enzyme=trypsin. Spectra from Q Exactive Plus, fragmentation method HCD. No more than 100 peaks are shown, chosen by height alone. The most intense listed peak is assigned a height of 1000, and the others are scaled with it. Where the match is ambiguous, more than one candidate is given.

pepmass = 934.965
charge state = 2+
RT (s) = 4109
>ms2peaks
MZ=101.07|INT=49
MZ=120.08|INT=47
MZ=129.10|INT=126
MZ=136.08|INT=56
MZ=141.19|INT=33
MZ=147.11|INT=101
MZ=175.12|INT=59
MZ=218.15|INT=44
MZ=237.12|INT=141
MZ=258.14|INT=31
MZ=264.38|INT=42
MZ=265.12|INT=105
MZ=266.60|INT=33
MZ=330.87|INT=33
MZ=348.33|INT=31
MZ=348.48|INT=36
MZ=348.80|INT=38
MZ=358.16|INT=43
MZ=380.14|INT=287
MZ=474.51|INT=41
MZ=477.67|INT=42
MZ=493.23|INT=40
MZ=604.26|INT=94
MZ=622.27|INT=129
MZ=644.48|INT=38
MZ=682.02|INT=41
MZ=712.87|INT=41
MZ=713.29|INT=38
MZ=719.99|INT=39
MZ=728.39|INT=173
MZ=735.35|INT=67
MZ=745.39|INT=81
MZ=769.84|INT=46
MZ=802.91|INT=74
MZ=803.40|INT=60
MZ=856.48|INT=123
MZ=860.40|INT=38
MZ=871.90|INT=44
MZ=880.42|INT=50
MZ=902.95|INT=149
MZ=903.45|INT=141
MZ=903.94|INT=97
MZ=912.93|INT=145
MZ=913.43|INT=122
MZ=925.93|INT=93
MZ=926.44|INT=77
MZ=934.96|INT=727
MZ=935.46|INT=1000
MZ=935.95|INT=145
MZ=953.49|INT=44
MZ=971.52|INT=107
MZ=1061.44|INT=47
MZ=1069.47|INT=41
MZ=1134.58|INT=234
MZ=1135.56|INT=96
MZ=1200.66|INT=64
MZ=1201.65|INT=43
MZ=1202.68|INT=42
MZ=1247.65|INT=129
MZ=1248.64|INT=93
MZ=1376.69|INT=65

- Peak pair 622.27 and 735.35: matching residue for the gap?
  Here the gap is 113.08, a match for leucine or isoleucine (L/I) with its residue mass of 113.08.

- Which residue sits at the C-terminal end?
  Residue: lysine (K).

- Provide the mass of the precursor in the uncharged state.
  Neutral mass: 1867.915 Da; formula: (m/z − 1.00728) × 2.

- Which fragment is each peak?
  147.11 y(1), 728.39 y(7), 856.48 y(8), 971.52 y(9), 1134.58 y(10), 1247.65 y(11), 1376.69 y(12), 745.39 y(13)++, 802.91 y(14)++, 265.12 b(2), 380.14 b(3), 493.23 b(4), 622.27 b(5), 735.35 b(6), 129.10 y(1)-H2O, 258.14 y(2)-NH3, 953.49 y(9)-H2O, 604.26 b(5)-H2O, 880.42 b(7)-H2O, 237.12 a(2), 934.96 precursor++, 358.16 int(DLE), 101.07 imm Q, 136.08 imm Y, 935.46 precursor++ 13C

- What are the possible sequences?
  TYDLEIYDKPGGELQK [very strong]

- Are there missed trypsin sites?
  There are none.

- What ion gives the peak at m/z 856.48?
  The peak at m/z 856.48 is the ion y(8), which here means the last 8 residues (KPGGELQK), charge 1+.

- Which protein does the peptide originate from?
  Uncharacterized protein (AXG93_1278s1010, A0A176WS24), residues 171 to 186; it is shared, with other genes numbering 1.

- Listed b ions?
  b2, b3, b4, b5 and b6.